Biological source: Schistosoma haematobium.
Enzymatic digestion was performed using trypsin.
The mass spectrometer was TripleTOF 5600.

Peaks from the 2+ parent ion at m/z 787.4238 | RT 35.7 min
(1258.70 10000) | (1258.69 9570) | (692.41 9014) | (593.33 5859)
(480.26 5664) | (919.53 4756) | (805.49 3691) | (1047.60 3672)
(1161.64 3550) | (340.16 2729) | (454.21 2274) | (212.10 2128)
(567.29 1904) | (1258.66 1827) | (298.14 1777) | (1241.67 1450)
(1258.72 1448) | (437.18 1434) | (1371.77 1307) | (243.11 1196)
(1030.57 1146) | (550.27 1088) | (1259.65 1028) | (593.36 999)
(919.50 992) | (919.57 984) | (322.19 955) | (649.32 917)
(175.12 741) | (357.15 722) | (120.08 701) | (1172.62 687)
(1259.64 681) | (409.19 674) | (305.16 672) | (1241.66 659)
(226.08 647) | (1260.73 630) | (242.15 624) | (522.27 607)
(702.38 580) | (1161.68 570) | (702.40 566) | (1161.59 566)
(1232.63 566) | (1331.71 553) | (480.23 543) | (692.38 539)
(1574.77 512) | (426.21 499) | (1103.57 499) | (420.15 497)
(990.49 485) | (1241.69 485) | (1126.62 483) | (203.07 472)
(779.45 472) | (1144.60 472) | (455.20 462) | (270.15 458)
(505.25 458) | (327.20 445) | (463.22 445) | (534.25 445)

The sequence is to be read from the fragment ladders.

Precursor m/z = 787.4238, charge = 2+, neutral mass = 1572.833 Da.

The y-ion series, read from the C-terminus, with a start of 19.018 (water plus a proton):
y1 175.12: +156.10 = R
y2 322.19: +147.07 = F
y4 480.26: +158.07 = maybe A + S, or G + T; order not shown
y5 593.33: +113.07 = L/I
y6 692.41: +99.08 = V
y7 805.49: +113.08 = L/I
y8 919.53: +114.04 = N
y9 1047.60: +128.07 = Q
y10 1161.64: +114.04 = N
y11 1258.69: +97.05 = P
y12 1371.77: +113.08 = L/I
Taking the last y ion from MH+ leaves 202.07 = maybe A + M, or D + S; order not shown

Together the steps give (202.07 Da)LPNQNLVL(158.07 Da)FR, with each open stretch written as its mass. Any L could be I.

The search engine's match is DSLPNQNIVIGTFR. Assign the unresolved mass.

Gap 202.07 -> DS (202.059)
Gap 158.07 -> GT (158.069)
The peptide's calculated mass is 1572.826 Da.

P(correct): 99%
Assignments:
175.12  y1
322.19  y2
480.26  y4
593.33  y5
692.41  y6
805.49  y7
919.53  y8
1047.60  y9
1161.64  y10
1258.69  y11
1371.77  y12
203.07  b2
305.16  y2-NH3
463.22  y4-NH3
1030.57  y9-NH3
1144.60  y10-NH3
1241.67  y11-NH3
298.14  b3-H2O
212.10  int. PN
243.11  int. NQ
327.20  int. NIV
340.16  int. PNQ
454.21  int. PNQN
567.29  int. PNQNI
120.08  imm. F